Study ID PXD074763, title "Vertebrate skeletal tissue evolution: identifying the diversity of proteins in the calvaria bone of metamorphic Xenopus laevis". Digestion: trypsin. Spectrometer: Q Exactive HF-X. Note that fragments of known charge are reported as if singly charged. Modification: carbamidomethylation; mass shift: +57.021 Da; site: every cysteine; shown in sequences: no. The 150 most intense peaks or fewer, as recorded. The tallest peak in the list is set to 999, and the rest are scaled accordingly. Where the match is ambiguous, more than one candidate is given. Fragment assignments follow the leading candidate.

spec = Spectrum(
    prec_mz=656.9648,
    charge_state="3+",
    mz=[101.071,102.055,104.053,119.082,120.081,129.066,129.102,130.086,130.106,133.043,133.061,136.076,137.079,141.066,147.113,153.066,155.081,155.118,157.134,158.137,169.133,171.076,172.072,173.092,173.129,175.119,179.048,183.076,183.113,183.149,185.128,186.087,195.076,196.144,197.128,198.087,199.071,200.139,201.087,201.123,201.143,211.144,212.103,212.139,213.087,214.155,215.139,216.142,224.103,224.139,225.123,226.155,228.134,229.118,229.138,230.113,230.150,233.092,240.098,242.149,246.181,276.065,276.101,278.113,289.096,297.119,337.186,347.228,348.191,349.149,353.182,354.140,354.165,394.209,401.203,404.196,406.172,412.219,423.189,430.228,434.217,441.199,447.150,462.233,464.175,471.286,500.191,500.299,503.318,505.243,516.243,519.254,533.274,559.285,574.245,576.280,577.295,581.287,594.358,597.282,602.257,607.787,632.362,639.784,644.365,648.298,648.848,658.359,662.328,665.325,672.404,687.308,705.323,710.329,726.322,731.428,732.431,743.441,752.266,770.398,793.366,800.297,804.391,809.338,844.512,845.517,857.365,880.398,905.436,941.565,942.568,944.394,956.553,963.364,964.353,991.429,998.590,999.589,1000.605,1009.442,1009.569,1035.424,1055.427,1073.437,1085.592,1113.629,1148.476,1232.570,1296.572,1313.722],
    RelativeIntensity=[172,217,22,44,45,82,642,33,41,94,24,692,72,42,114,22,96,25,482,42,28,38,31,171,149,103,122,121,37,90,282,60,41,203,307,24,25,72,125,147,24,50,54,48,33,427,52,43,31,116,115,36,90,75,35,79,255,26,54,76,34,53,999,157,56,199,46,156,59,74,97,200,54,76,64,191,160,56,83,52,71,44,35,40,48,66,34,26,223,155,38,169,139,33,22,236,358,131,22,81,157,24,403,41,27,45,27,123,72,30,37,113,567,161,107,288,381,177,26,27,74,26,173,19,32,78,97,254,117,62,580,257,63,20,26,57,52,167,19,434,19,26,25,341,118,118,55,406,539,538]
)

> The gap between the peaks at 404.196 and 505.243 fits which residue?
The gap amounts to 101.047; the matching residue is threonine (T) at residue mass 101.048.

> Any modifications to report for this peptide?
No, none.

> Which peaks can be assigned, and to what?
179.05 = y(1)+, 276.10 = y(2)+, 404.20 = y(3)+, 505.24 = y(4)+, 576.28 = y(5)+, 705.32 = y(6)+, 804.39 = y(7)+, 905.44 = y(8)+, 581.29 = y(10)++, 185.13 = b(2)+, 348.19 = b(3)+, 462.23 = b(4)+, 533.27 = b(5)+, 648.30 = b(6)+, 687.31 = y(6)-H2O+, 516.24 = b(5)-NH3+, 1148.48 = b(10)-NH3+, 157.13 = a(2)+, 349.15 = internal YNA, 401.20 = internal TVEA, 430.23 = internal EATK, 464.18 = internal YNAD, 101.07 = imm Q, 102.06 = imm E, 133.04 = imm C(cam), 136.08 = imm Y, 137.08 = imm Y iso1, 158.14 = a(2)+ iso1

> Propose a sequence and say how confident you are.
ALYNADCQQTVEATKPC, probability 99%